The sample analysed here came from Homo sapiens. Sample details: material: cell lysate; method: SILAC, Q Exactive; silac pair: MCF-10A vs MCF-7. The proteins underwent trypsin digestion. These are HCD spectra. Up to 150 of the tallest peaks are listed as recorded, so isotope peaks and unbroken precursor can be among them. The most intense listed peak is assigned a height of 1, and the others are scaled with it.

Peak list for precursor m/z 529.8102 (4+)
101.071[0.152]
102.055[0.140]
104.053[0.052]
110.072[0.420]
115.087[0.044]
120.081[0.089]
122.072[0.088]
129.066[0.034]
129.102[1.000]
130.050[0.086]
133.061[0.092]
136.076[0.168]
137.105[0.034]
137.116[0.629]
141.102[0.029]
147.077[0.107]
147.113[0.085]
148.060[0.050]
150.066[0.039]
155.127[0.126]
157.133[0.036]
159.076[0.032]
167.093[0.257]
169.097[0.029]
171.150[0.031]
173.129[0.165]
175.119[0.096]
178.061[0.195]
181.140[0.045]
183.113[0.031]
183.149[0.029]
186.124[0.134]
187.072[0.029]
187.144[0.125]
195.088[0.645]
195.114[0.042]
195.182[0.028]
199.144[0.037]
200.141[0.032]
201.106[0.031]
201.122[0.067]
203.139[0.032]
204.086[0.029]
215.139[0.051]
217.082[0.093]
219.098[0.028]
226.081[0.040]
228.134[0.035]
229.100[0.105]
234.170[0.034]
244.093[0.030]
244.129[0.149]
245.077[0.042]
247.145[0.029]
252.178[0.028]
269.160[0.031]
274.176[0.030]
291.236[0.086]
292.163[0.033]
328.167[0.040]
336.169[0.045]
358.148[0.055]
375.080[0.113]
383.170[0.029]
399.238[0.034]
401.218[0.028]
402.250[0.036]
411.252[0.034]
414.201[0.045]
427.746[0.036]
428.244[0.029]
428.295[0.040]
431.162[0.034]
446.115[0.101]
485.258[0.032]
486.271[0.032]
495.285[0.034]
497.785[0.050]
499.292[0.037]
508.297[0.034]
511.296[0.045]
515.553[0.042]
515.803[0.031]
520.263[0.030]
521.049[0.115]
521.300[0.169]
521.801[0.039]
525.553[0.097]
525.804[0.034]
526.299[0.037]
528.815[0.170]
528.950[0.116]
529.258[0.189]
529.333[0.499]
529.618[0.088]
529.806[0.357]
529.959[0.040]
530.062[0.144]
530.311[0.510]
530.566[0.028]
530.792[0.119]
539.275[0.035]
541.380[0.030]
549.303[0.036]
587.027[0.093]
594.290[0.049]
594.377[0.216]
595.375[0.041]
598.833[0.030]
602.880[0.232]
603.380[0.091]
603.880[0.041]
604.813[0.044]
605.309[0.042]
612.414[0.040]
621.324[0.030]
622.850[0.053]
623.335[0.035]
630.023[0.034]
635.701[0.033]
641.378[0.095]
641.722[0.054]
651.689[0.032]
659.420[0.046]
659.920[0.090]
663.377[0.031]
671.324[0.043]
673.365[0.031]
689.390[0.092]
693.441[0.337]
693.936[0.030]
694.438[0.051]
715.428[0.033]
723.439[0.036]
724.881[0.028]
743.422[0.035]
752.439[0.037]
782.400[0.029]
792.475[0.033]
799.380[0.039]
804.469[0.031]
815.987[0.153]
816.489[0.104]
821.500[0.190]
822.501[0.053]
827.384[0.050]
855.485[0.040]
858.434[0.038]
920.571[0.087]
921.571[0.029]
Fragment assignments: 147.113: y1 +K, 594.377: y4 +YRK, 693.441: y5 +V, 821.500: y6 +Q, 411.252: y6++, 920.571: y7 +V, 602.880: y10++ +GKV, 402.250: y10+++, 659.420: y11++ +I, 723.439: y12++ +Q, 815.987: y14++ +GQ, 587.027: y15+++ +K, 641.378: y16+++ +Y, 515.553: y17++++ +H, 195.088: b2 +GH, 358.148: b3 +Y, 671.324: b6 +KGQ, 336.169: b6++, 799.380: b7 +Q, 485.258: b9++ +IG, 549.303: b10++ +K, 598.833: b11++ +V, 508.297: b14+++ +VQV, 129.102: y1-H2O, 804.469: y6-NH3, 167.093: a2, 525.553: precursor-NH3++++, 529.806: precursor++++, 101.071: Q immonium, 110.072: H immonium, 136.076: Y immonium, 515.803: y17++++ isotope, 525.804: precursor-NH3++++ isotope, 530.062: precursor++++ isotope, 595.375: y4 isotope, 603.380: y10++ isotope, 603.880: y10++ 2nd isotope, 816.489: y14++ isotope, 822.501: y6 isotope, 921.571: y7 isotope
Proposed peptide: GHYKGQQIGKVVQVYRKK 0.99
Monoisotopic mass: 2115.2065 Da
Precursor mass error: +2.4 ppm
Matched intensity: 42%
Bonds covered: 14 of 17
Neutral mass: 2115.212 Da